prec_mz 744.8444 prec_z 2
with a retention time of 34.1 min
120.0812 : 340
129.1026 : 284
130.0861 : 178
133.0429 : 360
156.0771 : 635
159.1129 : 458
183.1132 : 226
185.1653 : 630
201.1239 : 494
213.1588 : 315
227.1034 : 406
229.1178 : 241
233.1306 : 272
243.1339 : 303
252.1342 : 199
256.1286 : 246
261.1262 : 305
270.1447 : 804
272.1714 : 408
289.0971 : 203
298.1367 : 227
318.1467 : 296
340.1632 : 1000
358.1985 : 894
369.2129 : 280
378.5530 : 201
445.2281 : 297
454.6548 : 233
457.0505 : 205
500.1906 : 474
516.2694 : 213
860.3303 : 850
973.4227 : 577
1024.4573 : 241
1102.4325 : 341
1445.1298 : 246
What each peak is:
y1 +H 156.0771
y3 +PS 340.1632
y4 +C(cam) 500.1906
y7 +SC(cam)I 860.3303
y8 +I 973.4227
b2 +LS 201.1239
b5 +SVE 516.2694
b2-H2O 183.1132
b3-H2O 270.1447
b4-H2O 369.2129
int VE 229.1178
int EI 243.1339
immonium C(cam) 133.0429
Best candidate: LSSVEISC(cam)IC(cam)PSH [0.99]
Mods: carbamidomethylation on C8 and carbamidomethylation on C10
Precursor mass error: -0.4 ppm
Intensity explained: 47%
Bond coverage: 6 of 12
Peptide ends: one end was not made by the enzyme
Order taken from the database: L1-S2, S3-E5, S7-I9, P11-S12

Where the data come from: Protease used: trypsin. The fragmentation method was HCD, and the measurements were made on Q Exactive HF.